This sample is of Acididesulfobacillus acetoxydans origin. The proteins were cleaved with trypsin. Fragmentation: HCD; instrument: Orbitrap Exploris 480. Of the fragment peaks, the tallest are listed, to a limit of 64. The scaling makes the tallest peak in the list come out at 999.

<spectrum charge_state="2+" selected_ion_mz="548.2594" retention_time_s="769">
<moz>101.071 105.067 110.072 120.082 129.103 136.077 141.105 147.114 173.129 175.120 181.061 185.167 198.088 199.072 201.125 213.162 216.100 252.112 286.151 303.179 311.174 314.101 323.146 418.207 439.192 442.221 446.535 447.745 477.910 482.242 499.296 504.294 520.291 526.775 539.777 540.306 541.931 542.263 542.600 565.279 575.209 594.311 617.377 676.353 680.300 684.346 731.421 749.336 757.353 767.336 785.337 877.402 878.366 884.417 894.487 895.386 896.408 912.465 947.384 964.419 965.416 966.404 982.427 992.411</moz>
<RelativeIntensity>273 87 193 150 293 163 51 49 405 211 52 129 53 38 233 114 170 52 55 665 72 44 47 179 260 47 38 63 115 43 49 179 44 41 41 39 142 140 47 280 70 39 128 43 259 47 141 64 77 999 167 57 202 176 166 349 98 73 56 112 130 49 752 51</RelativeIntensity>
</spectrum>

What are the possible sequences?
ISQSDFDQR [0.99]

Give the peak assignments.
767.336 -> y_6, 982.427 -> y_8, 303.179 -> y_2, 173.129 -> a_2, 895.386 -> y_7, 565.279 -> y_4, 101.071 -> Imm-Q, 439.192 -> y_7-H2O++, 680.300 -> y_5, 201.125 -> b_2, 175.120 -> y_1, 878.366 -> y_7-NH3, 418.207 -> y_3, 216.100 -> int(SQ), 120.082 -> Imm-F, 965.416 -> y_8-H2O isotope, 964.419 -> y_8-H2O, 311.174 -> b_3-H2O, 286.151 -> y_2-NH3, 198.088 -> int(SQ-H2O)

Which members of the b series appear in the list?
b2.

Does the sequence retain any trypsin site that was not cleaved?
Missed sites: 0.

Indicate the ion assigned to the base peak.
m/z 767.336 is assigned as y_6, that is, the last 6 residues (SDFDQR), charge 1+.